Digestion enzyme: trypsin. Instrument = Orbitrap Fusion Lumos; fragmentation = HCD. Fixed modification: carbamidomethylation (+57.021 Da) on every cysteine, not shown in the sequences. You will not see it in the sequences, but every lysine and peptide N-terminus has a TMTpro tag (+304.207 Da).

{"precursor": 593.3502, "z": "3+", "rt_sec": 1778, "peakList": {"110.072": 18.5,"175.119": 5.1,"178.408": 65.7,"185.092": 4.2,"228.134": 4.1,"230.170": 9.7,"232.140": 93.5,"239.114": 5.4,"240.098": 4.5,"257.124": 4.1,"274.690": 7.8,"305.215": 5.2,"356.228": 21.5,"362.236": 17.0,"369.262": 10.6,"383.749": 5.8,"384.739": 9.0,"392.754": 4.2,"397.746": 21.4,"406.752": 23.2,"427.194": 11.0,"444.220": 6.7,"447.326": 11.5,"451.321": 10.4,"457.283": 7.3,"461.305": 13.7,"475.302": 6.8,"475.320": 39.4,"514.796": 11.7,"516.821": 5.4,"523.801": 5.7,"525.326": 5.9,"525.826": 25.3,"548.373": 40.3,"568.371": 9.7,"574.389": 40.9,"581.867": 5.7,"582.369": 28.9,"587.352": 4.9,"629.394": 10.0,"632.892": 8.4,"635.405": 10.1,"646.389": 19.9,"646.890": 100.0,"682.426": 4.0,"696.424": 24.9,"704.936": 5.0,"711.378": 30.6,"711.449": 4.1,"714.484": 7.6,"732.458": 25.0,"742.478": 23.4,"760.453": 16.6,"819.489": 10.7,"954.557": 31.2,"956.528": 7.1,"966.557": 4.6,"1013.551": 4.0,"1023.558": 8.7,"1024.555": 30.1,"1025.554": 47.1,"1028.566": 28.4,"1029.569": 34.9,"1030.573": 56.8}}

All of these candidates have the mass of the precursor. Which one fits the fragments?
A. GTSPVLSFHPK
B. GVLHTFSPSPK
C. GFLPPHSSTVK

B; GVLHTFSPSPK. Match counts for b and y ions: 5 for A, 14 for B and 2 for C.

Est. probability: 0.90
Labelled peaks:
- 110.072: imm H
- 274.690: y2^2
- 305.215: tag ion
- 356.228: b4^2
- 362.236: b1
- 397.746: b5-H2O^2
- 406.752: b5^2
- 451.321: y1
- 461.305: b2
- 514.796: b7-H2O^2
- 523.801: b7^2
- 548.373: y2
- 574.389: b3
- 587.352: prec-H2O^3
- 635.405: y3
- 711.449: b4
- 732.458: y4
- 819.489: y5
- 966.557: y6